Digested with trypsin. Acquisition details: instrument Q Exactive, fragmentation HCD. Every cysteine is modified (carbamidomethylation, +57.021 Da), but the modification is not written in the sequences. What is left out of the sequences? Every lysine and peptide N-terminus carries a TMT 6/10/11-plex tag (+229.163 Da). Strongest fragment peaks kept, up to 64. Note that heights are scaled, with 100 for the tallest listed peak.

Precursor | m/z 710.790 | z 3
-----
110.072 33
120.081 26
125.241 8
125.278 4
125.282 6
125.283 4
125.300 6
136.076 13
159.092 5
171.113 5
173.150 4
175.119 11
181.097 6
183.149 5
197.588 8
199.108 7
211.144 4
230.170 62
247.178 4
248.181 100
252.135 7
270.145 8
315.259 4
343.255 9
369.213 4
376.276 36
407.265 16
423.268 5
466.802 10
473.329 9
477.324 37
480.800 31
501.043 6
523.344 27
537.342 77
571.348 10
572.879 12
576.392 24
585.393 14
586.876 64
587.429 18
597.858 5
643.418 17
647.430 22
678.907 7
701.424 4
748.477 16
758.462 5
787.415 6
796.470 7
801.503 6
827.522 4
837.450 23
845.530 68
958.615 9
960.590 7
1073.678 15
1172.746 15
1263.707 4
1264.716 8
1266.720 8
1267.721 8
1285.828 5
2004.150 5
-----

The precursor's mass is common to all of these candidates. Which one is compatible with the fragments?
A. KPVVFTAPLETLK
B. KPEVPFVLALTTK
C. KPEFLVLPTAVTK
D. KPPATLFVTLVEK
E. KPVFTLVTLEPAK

KPEFLVLPTAVTK, labeled C.

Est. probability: 99%
Peak identities:
- imm. F, 120.081
- internal-AV, 171.113
- internal-PT-18, 181.097
- internal-LP-28, 183.149
- internal-PT, 199.108
- internal-LP, 211.144
- cleaved tag, 230.170
- internal-PTA-18, 252.135
- internal-PTA, 270.145
- internal-PTAV, 369.213
- y(1), 376.276
- b(3)^2, 407.265
- y(6)^2, 423.268
- y(2), 477.324
- b(4)^2, 480.800
- b(5)^2, 537.342
- y(3), 576.392
- b(6)^2, 586.876
- b(1), 587.429
- b(7)^2, 643.418
- y(4), 647.430
- y(5), 748.477
- b(11)^2, 827.522
- y(6), 845.530
- y(7), 958.615
- b(4), 960.590
- b(5), 1073.678
- b(6), 1172.746
- b(7), 1285.828